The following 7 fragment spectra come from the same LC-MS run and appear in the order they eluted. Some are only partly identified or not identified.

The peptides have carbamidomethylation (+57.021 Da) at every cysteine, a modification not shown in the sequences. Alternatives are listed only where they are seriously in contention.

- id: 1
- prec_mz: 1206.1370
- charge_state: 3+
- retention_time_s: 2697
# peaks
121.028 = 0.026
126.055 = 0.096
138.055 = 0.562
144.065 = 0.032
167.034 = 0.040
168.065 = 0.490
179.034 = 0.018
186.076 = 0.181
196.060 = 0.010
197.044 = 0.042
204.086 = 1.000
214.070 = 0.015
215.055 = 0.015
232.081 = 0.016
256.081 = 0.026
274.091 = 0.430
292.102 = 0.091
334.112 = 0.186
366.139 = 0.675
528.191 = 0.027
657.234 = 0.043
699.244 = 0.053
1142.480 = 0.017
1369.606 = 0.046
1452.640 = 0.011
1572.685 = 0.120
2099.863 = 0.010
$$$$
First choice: unknown
Neutral mass: 3615.389 Da

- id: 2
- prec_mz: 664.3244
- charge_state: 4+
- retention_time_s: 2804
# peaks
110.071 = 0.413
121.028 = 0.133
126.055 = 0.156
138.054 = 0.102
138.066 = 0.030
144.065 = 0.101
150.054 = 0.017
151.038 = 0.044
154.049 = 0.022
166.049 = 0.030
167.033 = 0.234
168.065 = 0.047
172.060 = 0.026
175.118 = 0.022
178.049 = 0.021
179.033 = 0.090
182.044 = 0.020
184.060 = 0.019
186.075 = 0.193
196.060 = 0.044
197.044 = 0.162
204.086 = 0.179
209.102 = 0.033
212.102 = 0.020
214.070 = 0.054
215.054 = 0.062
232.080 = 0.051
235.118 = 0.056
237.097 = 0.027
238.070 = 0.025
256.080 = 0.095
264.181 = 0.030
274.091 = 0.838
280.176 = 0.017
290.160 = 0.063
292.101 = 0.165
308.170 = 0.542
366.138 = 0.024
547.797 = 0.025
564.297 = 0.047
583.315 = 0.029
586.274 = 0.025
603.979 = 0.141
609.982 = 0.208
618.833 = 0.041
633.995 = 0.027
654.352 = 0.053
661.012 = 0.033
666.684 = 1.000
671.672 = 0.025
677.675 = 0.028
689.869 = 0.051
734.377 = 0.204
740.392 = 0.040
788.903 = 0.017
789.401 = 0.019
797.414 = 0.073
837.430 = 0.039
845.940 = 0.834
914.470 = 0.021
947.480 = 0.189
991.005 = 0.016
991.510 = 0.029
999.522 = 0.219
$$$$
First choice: VAHPNT(O-HexNAc1Hex1NeuAc1)AAAAGPVVRPCPGR, probability 0.90
Precursor mass error: +1.2 ppm; Neutral mass: 2653.268 Da
Fragment matches:
110.07  imm(H)
138.05  oxonium HexNAc fragment
144.07  oxonium HexNAc fragment
168.07  oxonium HexNAc-2H2O
175.12  y1
186.08  oxonium HexNAc-H2O
204.09  oxonium HexNAc
209.10  AH internal
212.10  PN internal
235.12  HP internal
274.09  oxonium NeuAc-H2O
280.18  a3
290.16  b3-H2O
292.10  oxonium NeuAc
308.17  b3
366.14  oxonium HexHexNAc
547.80  y10++
564.30  y17+++
583.32  y11++
586.27  y5
609.98  y18+++
618.83  y12++
654.35  y13++
666.68  Y0+++
689.87  y14++
734.38  Y1+++
740.39  y15++
788.90  y16-NH3++
789.40  y16-NH3++ M+1
797.41  y16++
837.43  y17-NH3++
845.94  y17++
914.47  y18++
999.52  Y0++

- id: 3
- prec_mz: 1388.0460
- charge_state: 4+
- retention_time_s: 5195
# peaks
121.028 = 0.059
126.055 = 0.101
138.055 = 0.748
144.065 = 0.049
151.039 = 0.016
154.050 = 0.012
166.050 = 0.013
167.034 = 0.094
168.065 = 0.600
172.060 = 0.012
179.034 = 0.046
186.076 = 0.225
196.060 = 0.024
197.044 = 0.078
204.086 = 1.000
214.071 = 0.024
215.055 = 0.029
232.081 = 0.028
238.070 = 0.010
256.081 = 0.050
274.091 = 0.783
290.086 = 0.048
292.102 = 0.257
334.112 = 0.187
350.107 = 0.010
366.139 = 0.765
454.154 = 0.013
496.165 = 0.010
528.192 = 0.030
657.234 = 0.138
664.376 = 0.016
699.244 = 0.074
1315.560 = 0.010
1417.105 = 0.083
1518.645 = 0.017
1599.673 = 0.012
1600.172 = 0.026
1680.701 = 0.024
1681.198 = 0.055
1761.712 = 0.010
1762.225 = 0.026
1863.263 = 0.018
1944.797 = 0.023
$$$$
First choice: none found
Neutral mass: 5548.155 Da

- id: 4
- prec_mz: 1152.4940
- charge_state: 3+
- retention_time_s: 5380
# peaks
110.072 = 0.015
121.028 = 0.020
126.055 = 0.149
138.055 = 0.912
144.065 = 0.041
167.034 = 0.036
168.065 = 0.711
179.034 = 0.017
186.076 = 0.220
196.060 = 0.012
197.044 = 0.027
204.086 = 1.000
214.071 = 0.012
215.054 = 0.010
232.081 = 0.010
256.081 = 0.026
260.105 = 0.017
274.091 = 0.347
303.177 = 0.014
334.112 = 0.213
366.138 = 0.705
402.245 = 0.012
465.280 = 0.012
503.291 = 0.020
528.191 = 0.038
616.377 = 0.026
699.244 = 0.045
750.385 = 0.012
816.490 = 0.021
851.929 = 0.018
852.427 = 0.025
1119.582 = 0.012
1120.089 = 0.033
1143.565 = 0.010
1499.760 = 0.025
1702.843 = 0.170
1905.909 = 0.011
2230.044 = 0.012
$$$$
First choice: CVYNFSILTVQR with an N-glycan of about 1955 Da, composition not settled, taking the precursor as the M+1 isotope peak, probability 0.90
Neutral mass: 3454.460 Da
Fragment matches:
138.06  oxonium HexNAc fragment
144.07  oxonium HexNAc fragment
168.07  oxonium HexNAc-2H2O
186.08  oxonium HexNAc-H2O
204.09  oxonium HexNAc
260.11  b2
274.09  oxonium NeuAc-H2O
303.18  y2
366.14  oxonium HexHexNAc
402.25  y3
503.29  y4
528.19  oxonium Hex2HexNAc
616.38  y5
750.39  Y0++
816.49  y7
851.93  Y1++
852.43  Y1++ M+1
1499.76  Y0
1702.84  Y1
1905.91  Y2

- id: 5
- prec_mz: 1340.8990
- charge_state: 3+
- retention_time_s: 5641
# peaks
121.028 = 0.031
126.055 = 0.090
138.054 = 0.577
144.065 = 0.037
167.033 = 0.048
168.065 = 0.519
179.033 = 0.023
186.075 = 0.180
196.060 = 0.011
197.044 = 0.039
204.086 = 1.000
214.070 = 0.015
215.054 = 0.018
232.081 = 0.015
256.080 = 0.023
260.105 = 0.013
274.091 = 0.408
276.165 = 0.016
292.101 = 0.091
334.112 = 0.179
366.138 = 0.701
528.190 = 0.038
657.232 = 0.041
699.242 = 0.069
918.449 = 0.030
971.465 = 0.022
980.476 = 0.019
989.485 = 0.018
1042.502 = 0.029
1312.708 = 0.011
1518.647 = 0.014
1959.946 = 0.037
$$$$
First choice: unidentified
Neutral mass: 4019.675 Da

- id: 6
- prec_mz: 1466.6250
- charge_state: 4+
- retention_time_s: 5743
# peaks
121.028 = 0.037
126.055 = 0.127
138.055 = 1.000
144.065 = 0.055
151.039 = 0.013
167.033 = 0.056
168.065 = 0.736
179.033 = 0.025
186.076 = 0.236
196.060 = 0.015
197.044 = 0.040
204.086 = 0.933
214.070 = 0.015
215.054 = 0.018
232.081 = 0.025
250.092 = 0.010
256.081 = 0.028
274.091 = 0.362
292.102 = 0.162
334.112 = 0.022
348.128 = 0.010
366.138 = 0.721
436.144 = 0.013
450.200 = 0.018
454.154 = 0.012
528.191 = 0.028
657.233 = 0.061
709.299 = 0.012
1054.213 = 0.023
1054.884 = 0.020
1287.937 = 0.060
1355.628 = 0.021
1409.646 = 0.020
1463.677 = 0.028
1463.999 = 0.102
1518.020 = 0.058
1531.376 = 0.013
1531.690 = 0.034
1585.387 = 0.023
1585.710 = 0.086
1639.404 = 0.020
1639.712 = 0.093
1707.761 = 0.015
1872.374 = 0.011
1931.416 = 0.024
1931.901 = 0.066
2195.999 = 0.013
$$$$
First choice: not identified
Neutral mass: 5862.471 Da

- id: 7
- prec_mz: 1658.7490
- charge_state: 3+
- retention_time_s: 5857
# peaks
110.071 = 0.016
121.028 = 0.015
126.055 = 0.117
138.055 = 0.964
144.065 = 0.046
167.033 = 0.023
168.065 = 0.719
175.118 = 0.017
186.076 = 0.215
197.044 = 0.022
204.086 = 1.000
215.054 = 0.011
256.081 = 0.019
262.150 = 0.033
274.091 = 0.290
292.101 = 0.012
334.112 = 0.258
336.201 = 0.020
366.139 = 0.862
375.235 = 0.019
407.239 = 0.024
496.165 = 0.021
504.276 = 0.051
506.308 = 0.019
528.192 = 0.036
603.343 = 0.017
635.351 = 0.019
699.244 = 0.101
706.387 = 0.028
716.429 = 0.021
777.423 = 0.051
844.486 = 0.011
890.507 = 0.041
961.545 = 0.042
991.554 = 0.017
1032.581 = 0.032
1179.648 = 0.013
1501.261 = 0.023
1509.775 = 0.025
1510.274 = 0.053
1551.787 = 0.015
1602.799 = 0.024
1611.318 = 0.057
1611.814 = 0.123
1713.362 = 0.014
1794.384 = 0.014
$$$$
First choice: VVHAVEAALAAFNAQNN(HexNAc5Hex4NeuAc1)GSYFQLVEISR isolated at M+1, probability 0.90
Neutral mass: 4973.225 Da (M+1 peak)
Fragment matches:
110.07  imm(H)
138.06  oxonium HexNAc fragment
144.07  oxonium HexNAc fragment
168.07  oxonium HexNAc-2H2O
175.12  y1
186.08  oxonium HexNAc-H2O
204.09  oxonium HexNAc
262.15  y2
274.09  oxonium NeuAc-H2O
292.10  oxonium NeuAc
336.20  b3
366.14  oxonium HexHexNAc
375.24  y3
407.24  b4
504.28  y4
506.31  b5
528.19  oxonium Hex2HexNAc
603.34  y5
635.35  b6
706.39  b7
716.43  y6
777.42  b8
844.49  y7
890.51  b9
961.55  b10
991.55  y8
1032.58  b11
1179.65  b12
1509.78  Y0++
1510.27  Y0++ M+1
1611.32  Y1++
1611.81  Y1++ M+1

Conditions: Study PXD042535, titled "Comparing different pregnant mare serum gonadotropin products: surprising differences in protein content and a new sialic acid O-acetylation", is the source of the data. Sample species: Equus caballus. Sample details: material: pregnant mare serum gonadotropin product; product: company D. The protease used was trypsin. Spectra were acquired on Q Exactive.